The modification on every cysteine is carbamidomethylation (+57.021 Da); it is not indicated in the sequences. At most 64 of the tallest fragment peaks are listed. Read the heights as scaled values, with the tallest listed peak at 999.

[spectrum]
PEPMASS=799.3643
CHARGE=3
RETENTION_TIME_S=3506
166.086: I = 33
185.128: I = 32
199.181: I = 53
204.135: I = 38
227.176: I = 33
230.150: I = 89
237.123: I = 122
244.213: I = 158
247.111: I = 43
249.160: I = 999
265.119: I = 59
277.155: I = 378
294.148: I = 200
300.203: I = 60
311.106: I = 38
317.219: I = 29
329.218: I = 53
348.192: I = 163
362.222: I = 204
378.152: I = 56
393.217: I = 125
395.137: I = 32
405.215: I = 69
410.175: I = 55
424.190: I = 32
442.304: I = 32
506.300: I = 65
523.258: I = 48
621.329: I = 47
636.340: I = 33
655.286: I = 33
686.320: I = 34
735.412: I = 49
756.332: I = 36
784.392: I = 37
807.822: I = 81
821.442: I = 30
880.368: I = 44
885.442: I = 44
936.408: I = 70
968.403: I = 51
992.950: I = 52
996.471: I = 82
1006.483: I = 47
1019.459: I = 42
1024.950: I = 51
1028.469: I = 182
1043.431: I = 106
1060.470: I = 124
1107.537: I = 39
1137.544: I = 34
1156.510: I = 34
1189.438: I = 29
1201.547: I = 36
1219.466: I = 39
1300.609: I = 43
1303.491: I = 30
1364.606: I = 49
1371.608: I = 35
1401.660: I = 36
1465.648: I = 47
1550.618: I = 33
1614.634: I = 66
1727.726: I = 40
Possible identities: {"YIALGM(ox)EHTYSNDTYDIVM(ox)K": "99%"}
Modifications: oxidation on M6 and oxidation on M19
Mass error: -0.1 ppm
Backbone bonds with an ion: 12 of 19
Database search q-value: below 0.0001
Protein match: Alcohol dehydrogenase, putative (EHI_088020, C4M6R1)
Position in protein: 103-122
Taxon: Entamoeba histolytica
Stretches of unproven order: Y1-I2, G5-H8, S11-D13, M19-K20
Fragment annotation: 185.13 is IA internal, 230.15 is y2-CH4SO, 237.12 is TY-CO internal, 247.11 is VM(ox) internal, 249.16 is a2, 265.12 is TY internal, 277.16 is b2, 294.15 is y2, 329.22 is y3-CH4SO, 348.19 is b3, 393.22 is y3, 442.30 is y4-CH4SO, 506.30 is y4, 621.33 is y5, 756.33 is b13++, 784.39 is y6, 821.44 is y7-CH4SO, 885.44 is y7, 936.41 is y16-CH4SO++, 968.40 is y16++, 992.95 is y17-CH4SO++, 1024.95 is y17++, 1028.47 is y18-CH4SO++, 1060.47 is y18++, 1137.54 is y10-CH4SO, 1201.55 is y10, 1300.61 is y11-CH4SO, 1364.61 is y11, 1401.66 is y12-CH4SO, 1465.65 is y12

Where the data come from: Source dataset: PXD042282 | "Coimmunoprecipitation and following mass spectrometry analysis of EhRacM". Source species: Entamoeba histolytica HM-1:IMSS. Sample conditions: strain: HM-1:IMSS; material: trophozoites; genotype: empty vector (pEhEx-HA mock); treatment: DSP crosslinking; medium: BIS medium; extract: anti-HA co-immunoprecipitation eluate. Peptides were produced with trypsin as the protease. For these measurements the instrument was Orbitrap Fusion Lumos.